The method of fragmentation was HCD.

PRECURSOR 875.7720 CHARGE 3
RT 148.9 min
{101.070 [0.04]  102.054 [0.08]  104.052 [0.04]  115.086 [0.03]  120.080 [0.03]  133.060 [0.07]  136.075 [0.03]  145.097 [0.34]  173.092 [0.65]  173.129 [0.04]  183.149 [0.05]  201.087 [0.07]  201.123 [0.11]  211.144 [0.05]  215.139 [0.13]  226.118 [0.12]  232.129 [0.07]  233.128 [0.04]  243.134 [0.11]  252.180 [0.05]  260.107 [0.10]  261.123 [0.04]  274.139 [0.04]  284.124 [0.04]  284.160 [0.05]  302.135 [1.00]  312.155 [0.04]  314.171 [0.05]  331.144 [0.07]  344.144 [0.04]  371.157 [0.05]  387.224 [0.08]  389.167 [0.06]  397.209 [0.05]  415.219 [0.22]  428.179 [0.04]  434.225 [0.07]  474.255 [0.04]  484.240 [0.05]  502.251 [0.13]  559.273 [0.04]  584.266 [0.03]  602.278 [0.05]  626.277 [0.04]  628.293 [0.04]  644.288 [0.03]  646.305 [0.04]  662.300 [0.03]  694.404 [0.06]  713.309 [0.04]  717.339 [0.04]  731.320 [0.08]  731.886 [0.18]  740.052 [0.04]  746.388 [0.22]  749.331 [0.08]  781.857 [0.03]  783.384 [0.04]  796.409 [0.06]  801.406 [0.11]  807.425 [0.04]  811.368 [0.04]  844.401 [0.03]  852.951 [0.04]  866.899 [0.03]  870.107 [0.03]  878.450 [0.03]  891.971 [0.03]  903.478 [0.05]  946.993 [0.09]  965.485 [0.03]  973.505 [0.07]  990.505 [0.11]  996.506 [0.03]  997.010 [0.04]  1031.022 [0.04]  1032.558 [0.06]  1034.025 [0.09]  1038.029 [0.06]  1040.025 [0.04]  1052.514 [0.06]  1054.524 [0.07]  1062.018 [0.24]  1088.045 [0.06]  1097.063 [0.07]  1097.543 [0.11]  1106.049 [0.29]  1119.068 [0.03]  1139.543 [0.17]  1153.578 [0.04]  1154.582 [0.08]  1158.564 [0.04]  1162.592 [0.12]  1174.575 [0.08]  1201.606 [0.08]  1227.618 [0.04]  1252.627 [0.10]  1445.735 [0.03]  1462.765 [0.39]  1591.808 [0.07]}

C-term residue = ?
Asparagine [N].

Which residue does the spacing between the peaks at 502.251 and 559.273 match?
The residue matching the gap of 57.022 is glycine (G), residue mass 57.021.

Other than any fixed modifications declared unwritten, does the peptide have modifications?
None.

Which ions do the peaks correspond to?
133.060 (y1+); 232.129 (y2+); 434.225 (y4+); 878.450 (y8+); 965.485 (y9+); 1052.514 (y10+); 1139.543 (y11+); 1252.627 (y12+); 1462.765 (y14+); 731.886 (y14++); 1591.808 (y15+); 796.409 (y15++); 852.951 (y16++); 903.478 (y17++); 946.993 (y18++); 990.505 (y19++); 1034.025 (y20++); 1106.049 (y22++); 1162.592 (y23++); 173.092 (b2+); 302.135 (b3+); 415.219 (b4+); 502.251 (b5+); 559.273 (b6+); 646.305 (b7+); 1445.735 (y14-NH3+); 1097.543 (y22-NH3++); 1153.578 (y23-H2O++); 284.124 (b3-H2O+); 397.209 (b4-H2O+); 484.240 (b5-H2O+); 628.293 (b7-H2O+); 145.097 (a2+); 274.139 (a3+); 387.224 (a4+); 474.255 (a5+); 173.129 (internal LS-CO); 183.149 (internal PI-CO); 201.087 (internal AE); 201.123 (internal LS); 211.144 (internal PI); 215.139 (internal TL); 243.134 (internal EL); 314.171 (internal AEL); 102.054 (immonium E)

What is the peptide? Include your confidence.
TAELSGSSSTLEPIISSSAHHVTTVN (high)

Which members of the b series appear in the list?
b2, b3, b4, b5, b6 and b7.

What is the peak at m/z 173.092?
m/z 173.092 is b2+: the first 2 residues (TA), charge 1+.

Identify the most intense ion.
m/z 302.135, ion b3+, the first 3 residues (TAE), charge 1+.